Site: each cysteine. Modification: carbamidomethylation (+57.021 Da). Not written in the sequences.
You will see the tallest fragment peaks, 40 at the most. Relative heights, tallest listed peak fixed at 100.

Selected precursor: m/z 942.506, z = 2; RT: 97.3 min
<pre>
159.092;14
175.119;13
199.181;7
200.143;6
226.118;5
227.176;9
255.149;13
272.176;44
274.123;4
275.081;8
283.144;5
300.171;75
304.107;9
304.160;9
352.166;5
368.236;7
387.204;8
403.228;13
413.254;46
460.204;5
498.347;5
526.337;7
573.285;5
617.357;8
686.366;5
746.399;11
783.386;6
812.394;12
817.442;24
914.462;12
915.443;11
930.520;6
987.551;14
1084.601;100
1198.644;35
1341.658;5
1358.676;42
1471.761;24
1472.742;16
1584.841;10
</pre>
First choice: WLLLCNPGLAETIVER (confidence 99%)
PTMs: only the fixed ones
Theoretical neutral mass: 1882.9975 Da
Bond coverage: 13 of 15
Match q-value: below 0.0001
Protein: Glycogen phosphorylase, brain form (PYGB, Q3B7M9)
Precursor neutral mass: 1882.997 Da
Order not fixed by the main ion series: W1-L2, T12-I13
Assignments: {"immonium W": 159.092, "y(1)": 175.119, "int. LL-CO": 199.181, "int. LL": 227.176, "a(2)": 272.176, "int. LC": 274.123, "int. CN": 275.081, "b(2)": 300.171, "y(2)": 304.160, "int. LLC": 387.204, "y(3)": 403.228, "b(3)": 413.254, "a(4)": 498.347, "b(4)": 526.337, "y(5)": 617.357, "b(5)": 686.366, "y(6)": 746.399, "b(6)-NH3": 783.386, "y(7)": 817.442, "y(8)": 930.520, "y(9)": 987.551, "y(10)": 1084.601, "y(11)": 1198.644, "y(12)-NH3": 1341.658, "y(12)": 1358.676, "y(13)": 1471.761, "y(14)": 1584.841}

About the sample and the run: Species: Bos taurus. Sample conditions: material: anterior pituitary; time: 21 weeks of age. Digested with trypsin. Precursors were fragmented using HCD; instrument: Q Exactive HF.